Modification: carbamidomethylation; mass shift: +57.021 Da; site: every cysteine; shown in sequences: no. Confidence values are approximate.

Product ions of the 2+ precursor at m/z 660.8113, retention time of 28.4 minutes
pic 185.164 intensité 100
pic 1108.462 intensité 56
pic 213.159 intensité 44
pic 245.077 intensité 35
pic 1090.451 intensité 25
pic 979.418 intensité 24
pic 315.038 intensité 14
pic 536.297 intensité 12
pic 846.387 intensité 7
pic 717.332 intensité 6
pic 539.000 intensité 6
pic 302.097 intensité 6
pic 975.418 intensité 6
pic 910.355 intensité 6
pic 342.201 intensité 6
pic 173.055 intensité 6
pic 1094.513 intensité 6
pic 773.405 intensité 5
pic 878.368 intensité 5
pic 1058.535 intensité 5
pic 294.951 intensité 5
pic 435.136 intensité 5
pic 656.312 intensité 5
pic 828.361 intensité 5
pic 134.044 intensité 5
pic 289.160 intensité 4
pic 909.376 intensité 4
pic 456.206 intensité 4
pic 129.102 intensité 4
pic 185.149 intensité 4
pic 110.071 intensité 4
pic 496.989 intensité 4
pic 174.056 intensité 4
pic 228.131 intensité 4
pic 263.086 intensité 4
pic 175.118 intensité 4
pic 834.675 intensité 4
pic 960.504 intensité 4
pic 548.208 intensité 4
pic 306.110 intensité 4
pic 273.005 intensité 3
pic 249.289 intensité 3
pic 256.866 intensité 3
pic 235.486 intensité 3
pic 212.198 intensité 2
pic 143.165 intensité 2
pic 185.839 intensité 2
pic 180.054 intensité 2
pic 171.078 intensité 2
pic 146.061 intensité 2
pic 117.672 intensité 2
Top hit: LVETKDSIGDED (almost certain, 99%)
Modified residues: none | Formula: C54H89N13O25 | Precursor error: -0.9 ppm | Cleavages seen: 7 of 11 | Organism: Homo sapiens | Neutral mass: 1319.608 Da | Stretches of unproven order: L1-V2, K5-S7, G9-D10
Explained peaks:
pic 185.164 intensité 100 = a_2
pic 1108.462 intensité 56 = y_10
pic 213.159 intensité 44 = b_2
pic 245.077 intensité 35 = y_2-18
pic 1090.451 intensité 25 = y_10-18
pic 979.418 intensité 24 = y_9
pic 315.038 intensité 14 = ?
pic 536.297 intensité 12 = ?
pic 846.387 intensité 7 = ?
pic 717.332 intensité 6 = ?
pic 539.000 intensité 6 = ?
pic 302.097 intensité 6 = int(GDE)
pic 975.418 intensité 6 = ?
pic 910.355 intensité 6 = ?
pic 342.201 intensité 6 = b_3
pic 173.055 intensité 6 = int(GD)
pic 1094.513 intensité 6 = ?
pic 773.405 intensité 5 = b_7
pic 878.368 intensité 5 = y_8
pic 1058.535 intensité 5 = b_10
pic 294.951 intensité 5 = ?
pic 435.136 intensité 5 = y_4
pic 656.312 intensité 5 = ?
pic 828.361 intensité 5 = ?
pic 134.044 intensité 5 = y_1
pic 289.160 intensité 4 = ?
pic 909.376 intensité 4 = ?
pic 456.206 intensité 4 = ?
pic 129.102 intensité 4 = ?
pic 185.149 intensité 4 = ?
pic 110.071 intensité 4 = ?
pic 496.989 intensité 4 = ?
pic 174.056 intensité 4 = ?
pic 228.131 intensité 4 = ?
pic 263.086 intensité 4 = y_2
pic 175.118 intensité 4 = ?
pic 834.675 intensité 4 = ?
pic 960.504 intensité 4 = ?
pic 548.208 intensité 4 = ?
pic 306.110 intensité 4 = ?
pic 273.005 intensité 3 = ?
pic 249.289 intensité 3 = ?
pic 256.866 intensité 3 = ?
pic 235.486 intensité 3 = ?
pic 212.198 intensité 2 = ?
pic 143.165 intensité 2 = ?
pic 185.839 intensité 2 = ?
pic 180.054 intensité 2 = ?
pic 171.078 intensité 2 = ?
pic 146.061 intensité 2 = ?
pic 117.672 intensité 2 = ?

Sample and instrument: The specimen is from Homo sapiens. Spectra were acquired by HCD fragmentation.